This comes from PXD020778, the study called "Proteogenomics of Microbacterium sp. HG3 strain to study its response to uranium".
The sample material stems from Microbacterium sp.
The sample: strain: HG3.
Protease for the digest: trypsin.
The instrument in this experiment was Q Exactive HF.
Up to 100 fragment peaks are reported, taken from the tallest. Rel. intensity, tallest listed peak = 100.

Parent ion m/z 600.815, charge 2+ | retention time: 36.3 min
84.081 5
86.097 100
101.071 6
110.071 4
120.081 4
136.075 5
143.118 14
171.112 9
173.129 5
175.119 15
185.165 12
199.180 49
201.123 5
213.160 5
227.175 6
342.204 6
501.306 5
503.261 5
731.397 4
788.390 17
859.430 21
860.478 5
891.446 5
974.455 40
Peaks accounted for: 86.097 = imm. L/I, 199.180 = a2, 974.455 = y9, 859.430 = y8, 788.390 = y7, 175.119 = y1, 143.118 = int. GL-CO, 171.112 = int. GL, 342.204 = b3, 227.175 = b2, 101.071 = imm. Q, 503.261 = y4
First choice: LIDAGLDEQAR (firm)
Theoretical neutral mass: 1199.6146 Da | Explained intensity: 82% | Bond coverage: 5 of 10 | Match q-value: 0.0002 | Precursor neutral mass: 1199.615 Da | Residues whose order the peaks leave open: G5-D7, E8-A10